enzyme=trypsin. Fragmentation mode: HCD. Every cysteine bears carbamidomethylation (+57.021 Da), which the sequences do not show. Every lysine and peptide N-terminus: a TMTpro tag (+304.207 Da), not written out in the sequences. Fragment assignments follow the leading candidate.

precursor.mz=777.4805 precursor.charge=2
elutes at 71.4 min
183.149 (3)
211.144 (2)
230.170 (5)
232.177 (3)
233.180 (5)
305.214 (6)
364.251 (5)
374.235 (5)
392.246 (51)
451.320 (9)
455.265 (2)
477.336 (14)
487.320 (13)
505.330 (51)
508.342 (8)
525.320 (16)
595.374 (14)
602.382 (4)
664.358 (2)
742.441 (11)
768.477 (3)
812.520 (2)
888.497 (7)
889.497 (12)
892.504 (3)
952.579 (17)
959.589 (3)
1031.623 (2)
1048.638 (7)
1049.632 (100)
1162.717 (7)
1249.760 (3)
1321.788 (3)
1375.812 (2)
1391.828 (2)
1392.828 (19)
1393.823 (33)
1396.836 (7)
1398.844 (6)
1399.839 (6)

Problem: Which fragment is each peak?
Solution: 451.32 -> y1 +K | 508.34 -> y2 +G | 595.37 -> y3 +S | 742.44 -> y4 +F | 952.58 -> y6 +PL | 1049.63 -> y7 +P | 525.32 -> y7++ | 1162.72 -> y8 +I | 392.25 -> b1 +S | 505.33 -> b2 +I | 602.38 -> b3 +P | 812.52 -> b5 +PL | 959.59 -> b6 +F | 1031.62 -> y7-H2O | 487.32 -> b2-H2O | 364.25 -> a1 | 477.34 -> a2 | 768.48 -> parent-H2O++ | 183.15 -> internal-IP-CO | 211.14 -> internal-IP | 455.27 -> internal-PPLF | 305.21 -> cleaved tag

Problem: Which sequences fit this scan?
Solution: SIPPLFSGK, probability 99%

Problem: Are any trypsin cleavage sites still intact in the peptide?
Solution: None.

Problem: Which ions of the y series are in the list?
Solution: y1, y2, y3, y4, y6, y7 and y8.

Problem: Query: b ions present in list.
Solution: b1, b2, b3, b5 and b6.

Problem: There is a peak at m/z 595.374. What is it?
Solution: At m/z 595.374 the ion is y3, which denotes the last 3 residues (SGK), charge 1+.